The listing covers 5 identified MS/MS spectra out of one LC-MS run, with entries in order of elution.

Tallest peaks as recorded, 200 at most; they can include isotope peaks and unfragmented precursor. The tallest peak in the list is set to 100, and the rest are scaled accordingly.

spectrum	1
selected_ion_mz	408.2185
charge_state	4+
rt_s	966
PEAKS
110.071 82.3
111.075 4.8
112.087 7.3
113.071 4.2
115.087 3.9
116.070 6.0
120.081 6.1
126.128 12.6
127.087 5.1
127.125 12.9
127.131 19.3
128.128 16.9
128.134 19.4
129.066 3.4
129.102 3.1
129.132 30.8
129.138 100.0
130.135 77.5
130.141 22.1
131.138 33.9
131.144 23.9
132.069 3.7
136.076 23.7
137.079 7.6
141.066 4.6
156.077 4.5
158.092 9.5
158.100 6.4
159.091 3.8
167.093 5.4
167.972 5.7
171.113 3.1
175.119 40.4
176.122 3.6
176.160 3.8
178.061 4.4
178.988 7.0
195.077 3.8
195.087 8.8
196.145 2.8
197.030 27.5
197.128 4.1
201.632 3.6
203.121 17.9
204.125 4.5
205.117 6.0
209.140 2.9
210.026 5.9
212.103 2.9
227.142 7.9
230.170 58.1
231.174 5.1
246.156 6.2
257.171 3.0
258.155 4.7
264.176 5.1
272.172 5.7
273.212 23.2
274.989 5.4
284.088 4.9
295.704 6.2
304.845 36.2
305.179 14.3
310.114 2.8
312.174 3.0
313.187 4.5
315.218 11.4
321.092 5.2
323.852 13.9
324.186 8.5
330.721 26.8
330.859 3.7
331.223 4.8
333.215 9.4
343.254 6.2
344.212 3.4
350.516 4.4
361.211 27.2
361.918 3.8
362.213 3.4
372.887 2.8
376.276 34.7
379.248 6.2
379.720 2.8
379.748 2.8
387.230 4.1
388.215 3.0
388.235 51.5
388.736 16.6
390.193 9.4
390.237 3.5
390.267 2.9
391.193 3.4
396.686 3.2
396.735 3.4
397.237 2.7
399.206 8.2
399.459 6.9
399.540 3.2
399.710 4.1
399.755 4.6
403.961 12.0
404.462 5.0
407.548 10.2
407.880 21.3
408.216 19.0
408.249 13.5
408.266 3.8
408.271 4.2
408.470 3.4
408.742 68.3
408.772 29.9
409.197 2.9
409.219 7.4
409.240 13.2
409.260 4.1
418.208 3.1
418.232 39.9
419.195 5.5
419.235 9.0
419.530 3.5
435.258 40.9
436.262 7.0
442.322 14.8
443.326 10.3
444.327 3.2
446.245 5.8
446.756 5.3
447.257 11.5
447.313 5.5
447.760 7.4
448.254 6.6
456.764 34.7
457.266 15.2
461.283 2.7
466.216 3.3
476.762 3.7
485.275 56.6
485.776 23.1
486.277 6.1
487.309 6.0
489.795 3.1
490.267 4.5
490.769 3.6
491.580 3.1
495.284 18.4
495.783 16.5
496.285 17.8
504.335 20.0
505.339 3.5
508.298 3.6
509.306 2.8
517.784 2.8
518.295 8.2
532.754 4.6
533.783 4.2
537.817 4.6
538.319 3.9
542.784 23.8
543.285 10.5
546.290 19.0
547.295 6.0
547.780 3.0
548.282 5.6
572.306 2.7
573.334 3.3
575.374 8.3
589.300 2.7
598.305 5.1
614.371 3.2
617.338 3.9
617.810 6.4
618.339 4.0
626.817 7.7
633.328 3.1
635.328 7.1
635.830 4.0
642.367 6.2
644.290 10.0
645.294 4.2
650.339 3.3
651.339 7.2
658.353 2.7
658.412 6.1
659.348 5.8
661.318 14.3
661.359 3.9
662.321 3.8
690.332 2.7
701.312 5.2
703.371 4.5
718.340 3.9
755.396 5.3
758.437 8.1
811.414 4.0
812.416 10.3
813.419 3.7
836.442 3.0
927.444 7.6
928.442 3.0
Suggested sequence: (tmt)-MGQDGHDRGAK(tmt), probability 0.99
Chemical formula: C61[13C]8H114N20[15N]2O21S
Cleavages seen: 10 of 10
What each peak is:
129.138 → reporter ion
110.071 → imm(H)
130.135 → reporter ion
230.170 → cleaved tag
485.275 → y7++
388.235 → y5++
418.232 → b2
304.845 → y6+++
456.764 → y6++
376.276 → y1
131.138 → reporter ion
129.132 → reporter ion
361.211 → b1
330.721 → y4++
131.144 → reporter ion
542.784 → y8++
485.776 → y7++ M+1
130.141 → reporter ion
504.335 → y3
128.134 → reporter ion
127.131 → reporter ion
408.216 → precursor++++
546.290 → b3
128.128 → reporter ion
388.736 → y5++ M+1
457.266 → y6++ M+1
661.318 → b4
305.179 → y6+++ M+1
323.852 → y7+++
127.125 → reporter ion
126.128 → reporter ion
403.961 → precursor-NH3++++
543.285 → y8++ M+1
644.290 → b4-NH3
333.215 → a1
419.235 → b2 M+1
195.087 → internal-GH
324.186 → y7+++ M+1
518.295 → a3
758.437 → y5-NH3
626.817 → y10-NH3++
112.087 → imm(R-NH3)
635.328 → y10++
448.254 → y6-NH3++
486.277 → y7++ M+2
487.309 → y3-NH3
547.295 → b3 M+1
419.195 → b6-H2O++
447.313 → y2
167.093 → internal-GH-CO
701.312 → b5-NH3
231.174 → cleaved tag M+1
598.305 → y9-NH3++
111.075 → imm(H) M+1
331.223 → y4++ M+1
645.294 → b4-NH3 M+1
533.783 → y8-H2O++
635.830 → y10++ M+1
718.340 → b5
662.321 → b4 M+1
476.762 → y7-NH3++
390.237 → a2
505.339 → y3 M+1
362.213 → b1 M+1
129.066 → internal-GA
466.216 → internal-GHDR
409.197 → internal-HDR
379.720 → y5-NH3++
310.114 → internal-DGH

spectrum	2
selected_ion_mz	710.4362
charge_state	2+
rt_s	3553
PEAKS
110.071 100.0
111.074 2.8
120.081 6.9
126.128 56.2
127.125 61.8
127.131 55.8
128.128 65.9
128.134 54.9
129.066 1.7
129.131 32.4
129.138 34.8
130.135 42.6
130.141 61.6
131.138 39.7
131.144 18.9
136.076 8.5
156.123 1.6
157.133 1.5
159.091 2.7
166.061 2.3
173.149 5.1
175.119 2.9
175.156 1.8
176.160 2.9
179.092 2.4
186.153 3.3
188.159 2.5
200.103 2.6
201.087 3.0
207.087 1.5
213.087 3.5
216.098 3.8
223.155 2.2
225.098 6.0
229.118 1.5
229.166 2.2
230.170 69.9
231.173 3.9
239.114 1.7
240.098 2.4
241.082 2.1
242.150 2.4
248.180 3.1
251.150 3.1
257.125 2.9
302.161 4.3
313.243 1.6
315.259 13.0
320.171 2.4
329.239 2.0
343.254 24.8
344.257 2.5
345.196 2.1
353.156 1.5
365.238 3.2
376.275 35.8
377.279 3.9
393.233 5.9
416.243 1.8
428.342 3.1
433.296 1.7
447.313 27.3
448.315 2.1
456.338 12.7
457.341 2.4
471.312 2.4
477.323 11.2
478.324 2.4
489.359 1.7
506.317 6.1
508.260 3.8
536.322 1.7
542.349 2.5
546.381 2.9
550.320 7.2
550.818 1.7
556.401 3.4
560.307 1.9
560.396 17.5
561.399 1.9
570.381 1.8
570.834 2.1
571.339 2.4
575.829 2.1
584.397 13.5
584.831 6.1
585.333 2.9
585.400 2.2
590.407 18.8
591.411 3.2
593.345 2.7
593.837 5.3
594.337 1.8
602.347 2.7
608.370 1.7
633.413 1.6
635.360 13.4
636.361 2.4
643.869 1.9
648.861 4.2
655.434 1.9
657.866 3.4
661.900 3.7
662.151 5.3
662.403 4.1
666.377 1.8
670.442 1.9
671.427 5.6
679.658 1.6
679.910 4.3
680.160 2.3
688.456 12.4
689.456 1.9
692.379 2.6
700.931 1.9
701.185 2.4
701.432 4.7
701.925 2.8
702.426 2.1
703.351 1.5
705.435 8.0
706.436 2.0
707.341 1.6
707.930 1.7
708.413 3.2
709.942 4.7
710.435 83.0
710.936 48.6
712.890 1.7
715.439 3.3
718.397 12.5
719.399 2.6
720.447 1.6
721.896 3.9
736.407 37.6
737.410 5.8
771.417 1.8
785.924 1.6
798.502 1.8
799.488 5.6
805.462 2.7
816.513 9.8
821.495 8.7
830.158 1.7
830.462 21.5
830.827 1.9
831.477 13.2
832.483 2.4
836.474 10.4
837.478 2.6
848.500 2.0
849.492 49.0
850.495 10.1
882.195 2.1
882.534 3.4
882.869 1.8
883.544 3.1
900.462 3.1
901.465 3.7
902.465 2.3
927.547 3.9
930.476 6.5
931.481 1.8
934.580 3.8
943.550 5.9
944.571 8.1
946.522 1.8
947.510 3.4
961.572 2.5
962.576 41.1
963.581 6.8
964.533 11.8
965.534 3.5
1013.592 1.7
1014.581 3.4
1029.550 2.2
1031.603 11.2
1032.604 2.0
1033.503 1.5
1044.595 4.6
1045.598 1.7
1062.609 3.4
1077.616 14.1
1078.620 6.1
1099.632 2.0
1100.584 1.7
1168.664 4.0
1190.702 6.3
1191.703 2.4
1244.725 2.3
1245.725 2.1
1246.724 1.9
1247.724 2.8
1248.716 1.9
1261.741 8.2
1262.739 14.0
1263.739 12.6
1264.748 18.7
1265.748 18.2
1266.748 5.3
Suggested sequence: (tmt)-LLQMDLTK(tmt), probability 0.99
Chemical formula: C58[13C]8H116N12[15N]2O17S
Cleavages seen: 7 of 7
What each peak is:
710.435 → precursor++
230.170 → cleaved tag
128.128 → reporter ion
127.125 → reporter ion
130.141 → reporter ion
126.128 → reporter ion
127.131 → reporter ion
128.134 → reporter ion
710.936 → precursor++ M+1
130.135 → reporter ion
131.138 → reporter ion
376.275 → y1
129.138 → reporter ion
129.131 → reporter ion
343.254 → b1
830.462 → b5
131.144 → reporter ion
590.407 → y3
1077.616 → y7
584.397 → b3
315.259 → a1
456.338 → b2
964.533 → y6
477.323 → y2
836.474 → y5
705.435 → y4
1078.620 → y7 M+1
943.550 → b6
701.432 → precursor-H2O++
1044.595 → b7
377.279 → y1 M+1
231.173 → cleaved tag M+1
965.534 → y6 M+1
556.401 → a3
947.510 → y6-NH3
715.439 → b4
591.411 → y3 M+1
428.342 → a2
837.478 → y5 M+1
344.257 → b1 M+1
457.341 → b2 M+1
478.324 → y2 M+1
585.400 → b3 M+1
706.436 → y4 M+1
946.522 → y6-H2O
1045.598 → b7 M+1
Likely also present: (tmt)-NVQAEEMVEFSSGLK(tmt), 3+, precursor 709.38. Ions: y2 489.359, y3 546.381, b3 571.339, y4 633.413, y5 720.447, b5 771.417, b6 900.462

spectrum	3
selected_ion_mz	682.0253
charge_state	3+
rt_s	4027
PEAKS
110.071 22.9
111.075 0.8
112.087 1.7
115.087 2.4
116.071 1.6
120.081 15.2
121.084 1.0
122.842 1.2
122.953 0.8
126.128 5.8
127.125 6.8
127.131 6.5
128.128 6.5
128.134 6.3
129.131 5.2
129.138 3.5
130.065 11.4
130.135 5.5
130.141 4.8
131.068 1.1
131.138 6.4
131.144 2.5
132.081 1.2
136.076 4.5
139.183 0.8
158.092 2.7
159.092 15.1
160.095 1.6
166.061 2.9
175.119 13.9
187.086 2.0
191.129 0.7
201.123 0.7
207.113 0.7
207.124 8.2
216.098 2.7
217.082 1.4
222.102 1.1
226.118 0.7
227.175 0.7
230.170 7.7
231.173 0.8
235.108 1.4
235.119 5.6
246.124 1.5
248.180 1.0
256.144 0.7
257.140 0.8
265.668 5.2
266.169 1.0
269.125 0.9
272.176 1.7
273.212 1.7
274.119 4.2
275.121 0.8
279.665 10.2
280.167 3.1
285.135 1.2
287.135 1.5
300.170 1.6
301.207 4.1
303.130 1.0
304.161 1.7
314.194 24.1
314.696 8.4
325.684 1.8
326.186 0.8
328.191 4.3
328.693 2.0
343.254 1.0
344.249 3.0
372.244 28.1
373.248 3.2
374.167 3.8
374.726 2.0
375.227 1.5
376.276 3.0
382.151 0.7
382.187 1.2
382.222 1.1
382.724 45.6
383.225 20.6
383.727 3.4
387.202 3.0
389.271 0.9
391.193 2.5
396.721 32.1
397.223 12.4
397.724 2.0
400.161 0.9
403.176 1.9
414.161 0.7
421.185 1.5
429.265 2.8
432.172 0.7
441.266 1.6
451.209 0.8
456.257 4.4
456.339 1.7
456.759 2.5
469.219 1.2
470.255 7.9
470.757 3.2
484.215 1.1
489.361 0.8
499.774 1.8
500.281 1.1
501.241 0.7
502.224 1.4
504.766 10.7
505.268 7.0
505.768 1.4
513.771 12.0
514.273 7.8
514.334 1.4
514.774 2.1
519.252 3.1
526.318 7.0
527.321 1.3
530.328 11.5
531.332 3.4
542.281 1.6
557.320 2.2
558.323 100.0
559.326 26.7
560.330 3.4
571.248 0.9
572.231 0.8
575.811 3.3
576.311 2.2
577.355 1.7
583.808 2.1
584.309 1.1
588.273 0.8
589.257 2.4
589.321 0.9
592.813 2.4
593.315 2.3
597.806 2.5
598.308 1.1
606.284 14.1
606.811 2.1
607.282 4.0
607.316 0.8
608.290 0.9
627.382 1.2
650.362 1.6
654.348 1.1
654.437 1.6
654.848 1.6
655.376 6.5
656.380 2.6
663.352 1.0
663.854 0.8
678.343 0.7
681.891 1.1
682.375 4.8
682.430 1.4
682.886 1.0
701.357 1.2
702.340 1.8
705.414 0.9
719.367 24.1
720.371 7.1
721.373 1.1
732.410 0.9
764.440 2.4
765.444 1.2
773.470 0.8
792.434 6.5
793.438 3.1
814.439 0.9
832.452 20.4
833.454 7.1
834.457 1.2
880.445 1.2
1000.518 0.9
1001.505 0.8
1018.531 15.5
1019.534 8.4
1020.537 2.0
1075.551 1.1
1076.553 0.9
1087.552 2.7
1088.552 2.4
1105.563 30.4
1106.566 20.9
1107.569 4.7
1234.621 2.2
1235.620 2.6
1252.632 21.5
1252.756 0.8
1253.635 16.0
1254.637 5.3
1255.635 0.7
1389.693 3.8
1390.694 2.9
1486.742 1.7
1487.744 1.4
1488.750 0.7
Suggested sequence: (tmt)-AAWPHFSWLLSQSER, probability 0.99
Chemical formula: C93[13C]4H139N24[15N]O24
Cleavages seen: 14 of 14
What each peak is:
558.323 → b3
396.721 → b5++
1105.563 → y9
372.244 → b2
559.326 → b3 M+1
719.367 → y6
110.071 → imm(H)
1252.632 → y10
1106.566 → y9 M+1
832.452 → y7
1253.635 → y10 M+1
1018.531 → y8
120.081 → imm(F)
159.092 → imm(W)
606.284 → y5
175.119 → y1
397.223 → b5++ M+1
513.771 → b7++
530.328 → a3
504.766 → b7-H2O++
1019.534 → y8 M+1
207.124 → internal-PH-CO
470.255 → b6++
514.273 → b7++ M+1
230.170 → cleaved tag
833.454 → y7 M+1
720.371 → y6 M+1
505.268 → b7-H2O++ M+1
127.125 → reporter ion
128.128 → reporter ion
127.131 → reporter ion
655.376 → b4
792.434 → b5
131.138 → reporter ion
128.134 → reporter ion
126.128 → reporter ion
235.119 → internal-PH
130.135 → reporter ion
1254.637 → y10 M+2
129.131 → reporter ion
130.141 → reporter ion
1107.569 → y9 M+2
274.119 → internal-SW
301.207 → b1
607.282 → y5 M+1
374.167 → y3-NH3
1389.693 → y11
129.138 → reporter ion
560.330 → b3 M+2
531.332 → a3 M+1
470.757 → b6++ M+1
373.248 → b2 M+1
519.252 → y4
793.438 → b5 M+1
387.202 → internal-SWL
344.249 → a2
1390.694 → y11 M+1
158.092 → y1-NH3
216.098 → internal-SQ
1087.552 → y9-H2O
656.380 → b4 M+1
1235.620 → y10-H2O M+1
597.806 → b8-H2O++
131.144 → reporter ion
391.193 → y3
764.440 → a5
1088.552 → y9-H2O M+1
589.257 → y5-NH3
1234.621 → y10-H2O
606.811 → b8++
514.774 → b7++ M+2
397.724 → b5++ M+2
1020.537 → y8 M+2
403.176 → internal-FSW-H2O
702.340 → y6-NH3
273.212 → a1
304.161 → y2
112.087 → imm(R-NH3)
272.176 → internal-WL-CO
1486.742 → y12
654.848 → b9-H2O++ M+1
160.095 → imm(W) M+1
300.170 → internal-WL
287.135 → y2-NH3
421.185 → internal-FSW
246.124 → internal-SW-CO
217.082 → internal-SE
235.108 → internal-FS
502.224 → y4-NH3
1487.744 → y12 M+1
505.768 → b7-H2O++ M+2
469.219 → internal-PHFS
701.357 → y6-H2O
627.382 → a4
765.444 → a5 M+1
382.187 → internal-PHF
285.135 → internal-HF
834.457 → y7 M+2
721.373 → y6 M+2
654.348 → b9-H2O++
598.308 → b8-H2O++ M+1
663.352 → b9++
303.130 → internal-SQS
121.084 → imm(F) M+1
608.290 → y5 M+2
814.439 → y7-H2O
1000.518 → y8-H2O
607.316 → b8++ M+1
257.140 → internal-HF-CO
663.854 → b9++ M+1
111.075 → imm(H) M+1
1001.505 → y8-NH3
275.121 → internal-SW M+1
588.273 → y5-H2O
231.173 → cleaved tag M+1
501.241 → y4-H2O
227.175 → internal-LL
207.113 → internal-FS-CO
1255.635 → y10 M+3
432.172 → internal-SQSE
201.123 → internal-LS
1488.750 → y12 M+2

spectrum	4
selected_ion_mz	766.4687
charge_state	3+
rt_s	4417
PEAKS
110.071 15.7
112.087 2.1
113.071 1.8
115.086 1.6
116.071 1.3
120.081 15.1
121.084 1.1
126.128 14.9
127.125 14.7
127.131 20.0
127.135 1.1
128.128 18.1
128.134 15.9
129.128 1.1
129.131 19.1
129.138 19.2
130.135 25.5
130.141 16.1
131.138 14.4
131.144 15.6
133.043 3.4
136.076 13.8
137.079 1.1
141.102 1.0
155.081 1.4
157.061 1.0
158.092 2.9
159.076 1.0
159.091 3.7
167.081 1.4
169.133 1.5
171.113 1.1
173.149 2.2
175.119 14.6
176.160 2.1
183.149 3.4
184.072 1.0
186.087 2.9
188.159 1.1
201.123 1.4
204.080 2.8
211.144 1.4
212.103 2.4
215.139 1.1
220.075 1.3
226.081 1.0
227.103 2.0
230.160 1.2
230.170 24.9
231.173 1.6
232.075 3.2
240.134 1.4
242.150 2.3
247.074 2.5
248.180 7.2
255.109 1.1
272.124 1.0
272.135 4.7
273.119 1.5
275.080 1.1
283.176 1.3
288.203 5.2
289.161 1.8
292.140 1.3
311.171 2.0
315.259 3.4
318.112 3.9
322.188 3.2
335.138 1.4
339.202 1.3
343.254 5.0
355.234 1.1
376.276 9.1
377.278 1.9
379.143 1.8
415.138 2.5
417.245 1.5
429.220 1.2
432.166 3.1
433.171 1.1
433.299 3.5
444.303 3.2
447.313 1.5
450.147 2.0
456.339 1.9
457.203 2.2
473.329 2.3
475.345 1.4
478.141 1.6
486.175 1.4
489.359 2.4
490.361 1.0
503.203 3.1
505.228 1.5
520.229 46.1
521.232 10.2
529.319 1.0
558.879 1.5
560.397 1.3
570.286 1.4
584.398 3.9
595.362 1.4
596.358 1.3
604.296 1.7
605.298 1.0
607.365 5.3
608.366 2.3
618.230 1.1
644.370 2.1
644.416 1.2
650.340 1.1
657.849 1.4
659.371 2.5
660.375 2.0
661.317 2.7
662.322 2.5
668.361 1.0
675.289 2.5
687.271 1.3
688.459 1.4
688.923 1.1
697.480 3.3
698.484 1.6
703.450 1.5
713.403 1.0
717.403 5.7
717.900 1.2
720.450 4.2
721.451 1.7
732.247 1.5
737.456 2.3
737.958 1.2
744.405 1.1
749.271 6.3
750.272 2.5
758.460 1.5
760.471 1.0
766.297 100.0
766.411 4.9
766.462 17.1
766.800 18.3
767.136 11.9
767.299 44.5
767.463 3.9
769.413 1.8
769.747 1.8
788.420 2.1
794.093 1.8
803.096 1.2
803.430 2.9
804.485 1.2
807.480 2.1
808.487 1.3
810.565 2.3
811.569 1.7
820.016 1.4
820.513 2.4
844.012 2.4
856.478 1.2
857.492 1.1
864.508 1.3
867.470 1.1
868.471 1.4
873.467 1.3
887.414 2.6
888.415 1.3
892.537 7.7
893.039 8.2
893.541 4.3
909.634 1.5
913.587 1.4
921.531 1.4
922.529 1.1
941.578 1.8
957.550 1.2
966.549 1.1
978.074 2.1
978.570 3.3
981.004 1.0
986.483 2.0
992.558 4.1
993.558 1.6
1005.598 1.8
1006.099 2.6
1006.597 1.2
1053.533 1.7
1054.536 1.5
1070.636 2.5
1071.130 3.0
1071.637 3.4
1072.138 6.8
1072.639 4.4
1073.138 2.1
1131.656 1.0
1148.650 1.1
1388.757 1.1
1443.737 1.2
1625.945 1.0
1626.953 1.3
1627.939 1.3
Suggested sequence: (tmt)-IIQLLVQEK(tmt)DLEEIR, probability 0.90
Chemical formula: C98[13C]8H183N23[15N]2O30
Cleavages seen: 11 of 14
What each peak is:
130.135 → reporter ion
230.170 → cleaved tag
127.131 → reporter ion
129.138 → reporter ion
129.131 → reporter ion
766.800 → precursor+++ M+1
128.128 → reporter ion
766.462 → precursor+++
130.141 → reporter ion
128.134 → reporter ion
131.144 → reporter ion
126.128 → reporter ion
127.125 → reporter ion
175.119 → y1
131.138 → reporter ion
767.136 → precursor+++ M+2
288.203 → y2
343.254 → b1
584.398 → b3
315.259 → a1
697.480 → b4
978.570 → y14++ M+1
158.092 → y1-NH3
1006.099 → b13++ M+1
659.371 → y5
820.513 → b10++ M+1
810.565 → b5
978.074 → y14++
112.087 → imm(R-NH3)
660.375 → y5 M+1
456.339 → b2
1005.598 → b13++
811.569 → b5 M+1
231.173 → cleaved tag M+1
698.484 → b4 M+1
909.634 → b6
417.245 → y3
921.531 → y13++
820.016 → b10++
1006.597 → b13++ M+2
127.135 → reporter ion
129.128 → reporter ion
1388.757 → y9
1131.656 → y7

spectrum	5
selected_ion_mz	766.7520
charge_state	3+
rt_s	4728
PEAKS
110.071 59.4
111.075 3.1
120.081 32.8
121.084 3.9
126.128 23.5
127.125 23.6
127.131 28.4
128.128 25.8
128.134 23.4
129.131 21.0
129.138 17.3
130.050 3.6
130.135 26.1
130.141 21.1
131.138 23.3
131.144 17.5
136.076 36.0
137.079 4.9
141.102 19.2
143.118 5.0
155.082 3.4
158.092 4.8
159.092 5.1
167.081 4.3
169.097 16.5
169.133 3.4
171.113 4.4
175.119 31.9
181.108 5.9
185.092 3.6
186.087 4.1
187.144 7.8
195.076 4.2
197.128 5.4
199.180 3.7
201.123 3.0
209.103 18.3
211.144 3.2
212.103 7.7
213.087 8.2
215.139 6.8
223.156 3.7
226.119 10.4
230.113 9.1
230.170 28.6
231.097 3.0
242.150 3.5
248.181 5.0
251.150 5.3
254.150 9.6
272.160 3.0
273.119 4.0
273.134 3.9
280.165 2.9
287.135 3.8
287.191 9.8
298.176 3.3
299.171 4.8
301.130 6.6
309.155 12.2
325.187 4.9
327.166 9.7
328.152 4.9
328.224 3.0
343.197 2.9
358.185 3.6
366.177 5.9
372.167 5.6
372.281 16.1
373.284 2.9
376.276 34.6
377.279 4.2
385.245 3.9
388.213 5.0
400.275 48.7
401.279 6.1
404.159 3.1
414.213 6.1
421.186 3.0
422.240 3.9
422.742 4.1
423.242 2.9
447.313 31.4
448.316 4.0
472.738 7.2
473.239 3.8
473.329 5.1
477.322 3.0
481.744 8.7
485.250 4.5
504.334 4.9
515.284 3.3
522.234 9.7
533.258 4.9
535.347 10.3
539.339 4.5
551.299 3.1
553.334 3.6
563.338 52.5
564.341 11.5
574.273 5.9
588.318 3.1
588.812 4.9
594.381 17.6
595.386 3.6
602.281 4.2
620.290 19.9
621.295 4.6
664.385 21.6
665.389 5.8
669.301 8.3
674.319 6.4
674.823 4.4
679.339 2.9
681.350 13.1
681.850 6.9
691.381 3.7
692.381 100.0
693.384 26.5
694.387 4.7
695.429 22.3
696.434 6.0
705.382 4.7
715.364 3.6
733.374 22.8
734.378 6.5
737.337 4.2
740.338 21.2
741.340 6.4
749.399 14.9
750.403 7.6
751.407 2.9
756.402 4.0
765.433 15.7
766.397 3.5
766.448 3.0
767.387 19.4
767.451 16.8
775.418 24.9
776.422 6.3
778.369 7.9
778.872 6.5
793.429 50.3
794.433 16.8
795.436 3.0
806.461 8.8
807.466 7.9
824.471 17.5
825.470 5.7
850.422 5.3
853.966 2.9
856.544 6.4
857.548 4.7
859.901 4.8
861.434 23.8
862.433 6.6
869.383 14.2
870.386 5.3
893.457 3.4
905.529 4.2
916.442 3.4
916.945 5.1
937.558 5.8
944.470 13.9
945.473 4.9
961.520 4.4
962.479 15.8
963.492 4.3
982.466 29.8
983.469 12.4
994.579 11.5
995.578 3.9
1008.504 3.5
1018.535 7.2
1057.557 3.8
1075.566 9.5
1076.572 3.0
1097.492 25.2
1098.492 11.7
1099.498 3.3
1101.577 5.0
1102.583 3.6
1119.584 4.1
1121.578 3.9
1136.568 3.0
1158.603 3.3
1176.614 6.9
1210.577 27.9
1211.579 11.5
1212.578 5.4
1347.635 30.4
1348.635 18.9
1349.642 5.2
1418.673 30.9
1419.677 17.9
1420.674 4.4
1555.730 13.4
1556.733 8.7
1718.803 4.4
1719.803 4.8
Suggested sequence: (tmt)-DGMSLQTLTQGLETFAK(tmt), probability 0.99
Chemical formula: C95[13C]8H170N22[15N]2O32S
Cleavages seen: 14 of 16
What each peak is:
376.276 → y1
120.081 → imm(F)
447.313 → y2
230.170 → cleaved tag
127.131 → reporter ion
130.135 → reporter ion
128.128 → reporter ion
861.434 → b6
127.125 → reporter ion
126.128 → reporter ion
128.134 → reporter ion
131.138 → reporter ion
733.374 → b5
695.429 → y4
130.141 → reporter ion
129.131 → reporter ion
620.290 → b4
594.381 → y3
131.144 → reporter ion
824.471 → y5
129.138 → reporter ion
962.479 → b7
944.470 → b7-H2O
994.579 → y7
1075.566 → b8
806.461 → y5-H2O
807.466 → y5-H2O M+1
1176.614 → b9
862.433 → b6 M+1
734.378 → b5 M+1
696.434 → y4 M+1
937.558 → y6
825.470 → y5 M+1
325.187 → internal-LQT-H2O
533.258 → b3
945.473 → b7-H2O M+1
299.171 → internal-QGL
705.382 → a5
621.295 → b4 M+1
377.279 → y1 M+1
602.281 → b4-H2O
448.316 → y2 M+1
995.578 → y7 M+1
121.084 → imm(F) M+1
287.135 → internal-TQG
1057.557 → b8-H2O
715.364 → b5-H2O
595.386 → y3 M+1
1158.603 → b9-H2O
1076.572 → b8 M+1
343.197 → internal-LQT
Likely also present: (tmt)-GIYETPAGTILYHAHLDIEAFTMDR, 4+, precursor 766.64. Ions: y1 175.119, b2 400.275, y3 421.186, y4 522.234, b3 563.338, y5 669.301, b4 692.381, y6 740.338, b5 793.429, y7 869.383, b7 961.520, y8 982.466, b8 1018.535, y9 1097.492, b9 1119.584, y10 1210.577, y11 1347.635, y12 1418.673, y13 1555.730, y14 1718.803

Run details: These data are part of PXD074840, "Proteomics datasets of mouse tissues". Derived from Mus musculus. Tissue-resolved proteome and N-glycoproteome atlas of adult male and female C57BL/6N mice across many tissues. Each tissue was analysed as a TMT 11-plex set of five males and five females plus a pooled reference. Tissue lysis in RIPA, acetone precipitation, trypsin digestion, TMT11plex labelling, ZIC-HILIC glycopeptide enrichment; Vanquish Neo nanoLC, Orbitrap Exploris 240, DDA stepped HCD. Sample conditions: strain: C57BL/6N; sex: male and female mixed in TMT set. Enzyme: trypsin. Run on Orbitrap Exploris 240, fragmented with HCD.